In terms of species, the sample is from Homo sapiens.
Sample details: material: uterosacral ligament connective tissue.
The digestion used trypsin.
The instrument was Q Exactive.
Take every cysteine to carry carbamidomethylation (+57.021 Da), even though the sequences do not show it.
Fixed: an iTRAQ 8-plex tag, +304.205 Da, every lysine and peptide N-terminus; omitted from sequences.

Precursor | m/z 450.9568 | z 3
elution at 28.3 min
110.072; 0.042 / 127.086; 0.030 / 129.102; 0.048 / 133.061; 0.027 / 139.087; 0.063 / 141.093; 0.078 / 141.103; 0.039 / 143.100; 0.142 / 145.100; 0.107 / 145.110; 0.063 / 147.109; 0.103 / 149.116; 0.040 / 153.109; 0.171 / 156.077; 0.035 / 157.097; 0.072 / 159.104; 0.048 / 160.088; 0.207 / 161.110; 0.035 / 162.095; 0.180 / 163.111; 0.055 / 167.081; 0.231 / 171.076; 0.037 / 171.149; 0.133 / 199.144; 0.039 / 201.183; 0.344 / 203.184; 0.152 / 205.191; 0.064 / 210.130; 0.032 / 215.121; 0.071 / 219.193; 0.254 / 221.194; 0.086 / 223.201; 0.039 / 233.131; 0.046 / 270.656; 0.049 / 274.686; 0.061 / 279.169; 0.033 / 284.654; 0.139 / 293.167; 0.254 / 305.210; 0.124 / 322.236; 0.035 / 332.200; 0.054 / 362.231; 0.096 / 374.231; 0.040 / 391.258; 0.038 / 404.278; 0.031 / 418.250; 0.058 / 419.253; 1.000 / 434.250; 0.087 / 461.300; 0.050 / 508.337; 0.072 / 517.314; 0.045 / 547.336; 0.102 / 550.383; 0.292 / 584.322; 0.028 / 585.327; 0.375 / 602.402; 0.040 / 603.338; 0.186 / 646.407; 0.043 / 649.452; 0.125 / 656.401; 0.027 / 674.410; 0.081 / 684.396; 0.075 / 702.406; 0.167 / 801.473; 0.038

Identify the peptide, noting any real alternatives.
* NPSVVVK - 98%

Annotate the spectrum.
305.21	intact tag
391.26	a1
419.25	b1
550.38	y2
585.33	b3-H2O
603.34	b3
649.45	y3
674.41	a4
684.40	b4-H2O
702.41	b4
801.47	b5

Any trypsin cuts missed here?
None.

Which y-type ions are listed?
y2 and y3.